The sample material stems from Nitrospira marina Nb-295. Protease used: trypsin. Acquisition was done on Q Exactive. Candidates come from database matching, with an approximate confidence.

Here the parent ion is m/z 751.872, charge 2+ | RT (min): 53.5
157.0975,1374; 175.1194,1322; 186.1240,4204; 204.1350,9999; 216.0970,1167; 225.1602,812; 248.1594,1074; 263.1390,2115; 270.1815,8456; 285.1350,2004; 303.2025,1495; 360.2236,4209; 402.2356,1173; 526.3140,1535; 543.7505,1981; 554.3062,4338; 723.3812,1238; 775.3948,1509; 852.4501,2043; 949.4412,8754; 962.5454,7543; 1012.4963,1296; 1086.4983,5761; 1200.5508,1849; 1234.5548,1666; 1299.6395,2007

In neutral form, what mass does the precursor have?
The m/z less the proton mass (1.00728), all multiplied by 2, is 1501.729 Da.

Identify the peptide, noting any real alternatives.
GVLFHC[+71.0371]DATQGVGK
Estimated probability: 90%

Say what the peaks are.
204.1350 y2; 949.4412 y9; 270.1815 b3; 1086.4983 y10; 554.3062 b5; 360.2236 y4; 186.1240 y2-18; 285.1350 internal FH; 543.7505 y10^2+; 1200.5508 b11; 526.3140 a5; 775.3948 y8; 303.2025 y3; 157.0975 b2